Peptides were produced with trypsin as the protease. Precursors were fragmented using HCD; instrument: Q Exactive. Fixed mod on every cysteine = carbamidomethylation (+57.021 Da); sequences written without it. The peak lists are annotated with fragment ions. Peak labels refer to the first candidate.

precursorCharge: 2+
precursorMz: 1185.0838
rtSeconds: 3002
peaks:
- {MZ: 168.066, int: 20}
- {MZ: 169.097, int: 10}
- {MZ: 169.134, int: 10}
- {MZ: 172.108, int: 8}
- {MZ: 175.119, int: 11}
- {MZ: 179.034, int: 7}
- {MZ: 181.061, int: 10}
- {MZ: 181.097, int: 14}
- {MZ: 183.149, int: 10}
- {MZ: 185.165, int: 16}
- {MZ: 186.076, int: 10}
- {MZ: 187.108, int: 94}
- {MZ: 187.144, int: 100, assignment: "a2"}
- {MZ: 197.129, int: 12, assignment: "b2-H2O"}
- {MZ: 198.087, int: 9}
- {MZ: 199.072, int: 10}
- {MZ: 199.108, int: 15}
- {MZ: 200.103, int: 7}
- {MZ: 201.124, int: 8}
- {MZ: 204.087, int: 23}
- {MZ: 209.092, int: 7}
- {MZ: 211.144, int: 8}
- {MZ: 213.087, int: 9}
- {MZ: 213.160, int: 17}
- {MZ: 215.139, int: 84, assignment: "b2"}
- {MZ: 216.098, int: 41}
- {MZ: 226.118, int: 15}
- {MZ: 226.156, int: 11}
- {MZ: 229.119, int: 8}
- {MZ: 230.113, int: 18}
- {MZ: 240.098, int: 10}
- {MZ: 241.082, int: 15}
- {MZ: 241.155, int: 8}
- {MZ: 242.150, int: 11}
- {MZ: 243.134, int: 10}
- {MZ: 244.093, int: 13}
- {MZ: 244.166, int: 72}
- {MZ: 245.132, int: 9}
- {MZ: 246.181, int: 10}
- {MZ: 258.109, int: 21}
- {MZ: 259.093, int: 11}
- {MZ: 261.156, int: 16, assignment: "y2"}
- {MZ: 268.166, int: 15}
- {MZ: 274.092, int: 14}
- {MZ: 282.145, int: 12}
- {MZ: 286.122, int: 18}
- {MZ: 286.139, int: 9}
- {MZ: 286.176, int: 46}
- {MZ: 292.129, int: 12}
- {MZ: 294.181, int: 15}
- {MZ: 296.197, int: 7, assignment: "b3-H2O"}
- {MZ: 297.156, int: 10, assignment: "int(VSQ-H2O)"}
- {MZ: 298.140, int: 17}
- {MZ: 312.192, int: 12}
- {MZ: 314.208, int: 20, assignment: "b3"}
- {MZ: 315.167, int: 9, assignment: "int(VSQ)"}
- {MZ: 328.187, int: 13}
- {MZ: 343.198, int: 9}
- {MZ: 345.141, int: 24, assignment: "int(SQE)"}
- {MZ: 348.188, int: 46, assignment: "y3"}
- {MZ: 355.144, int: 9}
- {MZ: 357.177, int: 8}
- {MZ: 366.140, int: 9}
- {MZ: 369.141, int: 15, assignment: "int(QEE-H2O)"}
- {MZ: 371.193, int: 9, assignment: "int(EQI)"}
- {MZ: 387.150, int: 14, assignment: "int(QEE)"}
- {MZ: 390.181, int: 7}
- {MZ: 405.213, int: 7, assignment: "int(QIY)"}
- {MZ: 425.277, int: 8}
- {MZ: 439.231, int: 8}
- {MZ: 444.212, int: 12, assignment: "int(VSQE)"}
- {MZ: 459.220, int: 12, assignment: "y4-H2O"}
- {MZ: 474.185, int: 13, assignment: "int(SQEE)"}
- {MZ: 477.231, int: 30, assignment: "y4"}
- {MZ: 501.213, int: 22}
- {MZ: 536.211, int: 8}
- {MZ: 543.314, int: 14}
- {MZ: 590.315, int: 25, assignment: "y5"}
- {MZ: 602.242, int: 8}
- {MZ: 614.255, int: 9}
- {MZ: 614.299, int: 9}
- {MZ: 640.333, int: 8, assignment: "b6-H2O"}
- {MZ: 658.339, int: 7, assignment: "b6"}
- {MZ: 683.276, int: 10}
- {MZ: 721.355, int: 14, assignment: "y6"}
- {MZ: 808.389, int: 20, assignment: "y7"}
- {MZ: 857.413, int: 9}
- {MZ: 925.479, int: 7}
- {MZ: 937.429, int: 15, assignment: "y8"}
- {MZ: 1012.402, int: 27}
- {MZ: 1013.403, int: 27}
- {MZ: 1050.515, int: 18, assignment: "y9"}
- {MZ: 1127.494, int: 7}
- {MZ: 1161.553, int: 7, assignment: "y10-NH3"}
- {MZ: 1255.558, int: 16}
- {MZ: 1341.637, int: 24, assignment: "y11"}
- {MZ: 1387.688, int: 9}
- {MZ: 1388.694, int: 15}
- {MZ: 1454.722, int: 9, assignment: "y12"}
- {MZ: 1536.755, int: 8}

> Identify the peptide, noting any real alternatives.
TIVSQEEQIYQLQ[Deamidated]SMLESNK - firm

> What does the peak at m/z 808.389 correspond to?
m/z 808.389 is identified as y7, representing the last 7 residues (SMLESNK), charge 1+.

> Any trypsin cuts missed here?
None.